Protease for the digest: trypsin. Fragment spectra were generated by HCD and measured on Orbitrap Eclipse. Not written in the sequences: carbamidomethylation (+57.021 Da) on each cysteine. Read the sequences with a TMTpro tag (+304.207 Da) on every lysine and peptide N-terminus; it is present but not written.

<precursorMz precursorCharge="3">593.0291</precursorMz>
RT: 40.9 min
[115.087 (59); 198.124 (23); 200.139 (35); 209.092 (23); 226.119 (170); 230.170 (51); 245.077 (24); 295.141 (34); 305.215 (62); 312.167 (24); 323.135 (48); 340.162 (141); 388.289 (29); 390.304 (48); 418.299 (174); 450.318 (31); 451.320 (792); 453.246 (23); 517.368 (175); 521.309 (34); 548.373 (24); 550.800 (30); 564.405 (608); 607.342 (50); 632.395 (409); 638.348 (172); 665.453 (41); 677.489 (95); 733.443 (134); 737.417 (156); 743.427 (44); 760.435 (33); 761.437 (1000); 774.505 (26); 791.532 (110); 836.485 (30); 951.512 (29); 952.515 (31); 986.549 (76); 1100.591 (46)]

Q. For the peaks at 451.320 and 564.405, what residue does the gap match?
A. The observed gap, 113.085, agrees with the residue mass of leucine or isoleucine (L/I), 113.084.

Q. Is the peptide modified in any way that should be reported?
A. Modifications to report: none.

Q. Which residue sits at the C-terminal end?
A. Lysine, symbol K.

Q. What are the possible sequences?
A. LVDEPQNLIK (confidence 99%)

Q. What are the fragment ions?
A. 451.32 = y1 +K, 564.41 = y2 +I, 677.49 = y3 +L, 791.53 = y4 +N, 418.30 = b1 +L, 517.37 = b2 +V, 632.40 = b3 +D, 761.44 = b4 +E, 986.55 = b6 +PQ, 1100.59 = b7 +N, 774.51 = y4-NH3, 743.43 = b4-H2O, 390.30 = a1, 733.44 = a4, 198.12 = int(PQ-CO), 226.12 = int(PQ), 245.08 = int(DE), 340.16 = int(PQN), 453.25 = int(PQNL), 305.22 = intact tag

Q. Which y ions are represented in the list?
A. y1, y2, y3 and y4.

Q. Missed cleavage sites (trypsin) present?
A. No, none.

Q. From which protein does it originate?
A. Albumin (ALB, P02769, Bos taurus), residues 403 to 412.

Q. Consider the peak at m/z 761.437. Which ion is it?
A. The peak at m/z 761.437 comes from b4, that is, the first 4 residues (LVDE), charge 1+.